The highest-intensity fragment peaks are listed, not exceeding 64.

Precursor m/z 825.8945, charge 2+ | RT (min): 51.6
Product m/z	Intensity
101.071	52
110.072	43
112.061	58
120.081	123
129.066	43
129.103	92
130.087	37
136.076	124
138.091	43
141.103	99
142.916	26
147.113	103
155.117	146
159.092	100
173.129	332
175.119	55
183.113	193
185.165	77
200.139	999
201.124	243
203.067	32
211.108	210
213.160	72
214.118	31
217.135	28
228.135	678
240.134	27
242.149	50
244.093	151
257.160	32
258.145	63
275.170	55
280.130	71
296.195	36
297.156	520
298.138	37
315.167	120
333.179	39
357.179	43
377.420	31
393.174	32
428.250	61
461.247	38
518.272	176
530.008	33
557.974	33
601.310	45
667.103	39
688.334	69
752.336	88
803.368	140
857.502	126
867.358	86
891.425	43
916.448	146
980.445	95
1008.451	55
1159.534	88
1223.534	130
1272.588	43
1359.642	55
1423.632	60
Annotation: 147.113 y1 +K, 275.170 y2 +Q, 461.247 y3 +W, 518.272 y4 +G, 752.336 y6 +SM(ox), 867.358 y7 +D, 980.445 y8 +L, 1223.534 y10 +DQ, 1423.632 y12 +SI, 228.135 b2 +NL, 315.167 b3 +S, 428.250 b4 +I, 129.103 y1-H2O, 130.087 y1-NH3, 257.160 y2-H2O, 258.145 y2-NH3, 601.310 y5-CH4SO, 688.334 y6-CH4SO, 803.368 y7-CH4SO, 916.448 y8-CH4SO, 1159.534 y10-CH4SO, 1359.642 y12-CH4SO, 211.108 b2-NH3, 297.156 b3-H2O, 298.138 b3-NH3, 200.139 a2, 173.129 LS-CO internal, 183.113 LS-H2O internal, 201.124 LS internal, 203.067 DS internal, 242.149 QL internal, 244.093 DQ internal, 357.179 IDQ internal, 101.071 imm Q, 159.092 imm W
Proposed peptide: NLSIDQLDSM(ox)GWQK, probability 99%
Formula: C70H111N19O25S; Share of listed intensity explained: 77%; Bond coverage: 10 of 13; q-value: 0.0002; Order not fixed by the main ion series: N1-L2, D5-Q6, S9-M10

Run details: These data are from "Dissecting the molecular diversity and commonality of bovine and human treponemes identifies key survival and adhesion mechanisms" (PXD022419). Sample conditions: organism: Treponema pedis; material: cell pellet. The proteins underwent trypsin digestion. These spectra were measured on Q Exactive.